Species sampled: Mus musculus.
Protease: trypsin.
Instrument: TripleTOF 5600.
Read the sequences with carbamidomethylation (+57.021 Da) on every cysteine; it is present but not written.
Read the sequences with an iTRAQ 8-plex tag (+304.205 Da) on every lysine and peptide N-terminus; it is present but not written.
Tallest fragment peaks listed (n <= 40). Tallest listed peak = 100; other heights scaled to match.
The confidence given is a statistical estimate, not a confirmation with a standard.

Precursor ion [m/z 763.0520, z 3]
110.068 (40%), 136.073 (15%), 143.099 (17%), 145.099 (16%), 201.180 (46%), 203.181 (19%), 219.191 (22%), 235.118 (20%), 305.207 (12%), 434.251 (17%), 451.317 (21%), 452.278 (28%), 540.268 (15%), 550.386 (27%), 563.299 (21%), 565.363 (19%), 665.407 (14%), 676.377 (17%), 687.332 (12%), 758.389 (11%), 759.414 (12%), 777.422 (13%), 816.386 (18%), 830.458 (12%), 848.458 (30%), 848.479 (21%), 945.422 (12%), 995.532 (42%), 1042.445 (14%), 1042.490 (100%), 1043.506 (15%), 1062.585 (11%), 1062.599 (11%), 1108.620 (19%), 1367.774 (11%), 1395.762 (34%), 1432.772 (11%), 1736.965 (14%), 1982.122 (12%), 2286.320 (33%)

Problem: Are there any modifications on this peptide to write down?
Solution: No, nothing to report.

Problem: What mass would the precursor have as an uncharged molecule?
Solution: 2286.134 Da, from (m/z − 1.00728) × 3.

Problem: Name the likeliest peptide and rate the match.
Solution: EELTAFLHPEEFPHMR (prob. 99%)

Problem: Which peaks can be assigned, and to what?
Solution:
1042.490: y(8)
995.532: b(6)
848.458: b(5)
563.299: b(2)
1108.620: b(7)
816.386: y(6)
676.377: b(3)
434.251: b(1)
540.268: y(4)
777.422: b(4)
687.332: y(5)
759.414: b(4)-H2O
830.458: b(5)-H2O
945.422: y(7)

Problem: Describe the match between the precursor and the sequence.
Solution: The mass error is -3.0 ppm, as the calculated m/z is 763.0543.